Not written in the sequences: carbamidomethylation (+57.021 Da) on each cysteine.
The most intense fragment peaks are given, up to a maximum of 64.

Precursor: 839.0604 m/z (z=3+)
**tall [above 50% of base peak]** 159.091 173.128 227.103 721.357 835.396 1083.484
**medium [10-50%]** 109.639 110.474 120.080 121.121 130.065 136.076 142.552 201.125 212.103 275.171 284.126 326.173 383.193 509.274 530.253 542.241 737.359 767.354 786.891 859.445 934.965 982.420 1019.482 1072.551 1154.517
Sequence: SIFGPEVFSPNWATM[Oxidation]NPDAYQK
ID confidence: strong
Formula: C115H163N27O35S
Matched intensity: 78%
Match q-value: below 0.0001
Protein: Rhoptry neck protein RON8 (RON8, S8F1T4)
Location: 855-876
Species: Toxoplasma gondii
Precursor neutral mass: 2514.159 Da
Order taken from the database: S1-I2, F3-W12, P17-D18, A19-Y20, Q21-K22
Fragment assignments: 120.080 -> Imm-F, 136.076 -> Imm-Y, 159.091 -> Imm-W, 173.128 -> a2, 201.125 -> b2, 212.103 -> internal-PN, 227.103 -> internal-PE, 275.171 -> y2, 284.126 -> internal-GPE, 326.173 -> internal-PEV, 383.193 -> internal-GPEV, 509.274 -> y4, 542.241 -> y9^2, 721.357 -> y6, 767.354 -> y13-H2O^2, 835.396 -> y7, 859.445 -> b8-H2O, 982.420 -> y8, 1019.482 -> y9-CH4SO, 1083.484 -> y9, 1154.517 -> y10

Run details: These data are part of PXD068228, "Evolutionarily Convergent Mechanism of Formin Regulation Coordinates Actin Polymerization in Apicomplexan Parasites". The sample material stems from Toxoplasma gondii ME49. Experimental condition: strain: ME49; extract: in-gel tryptic digest. The proteins underwent trypsin digestion. Run on Orbitrap Eclipse.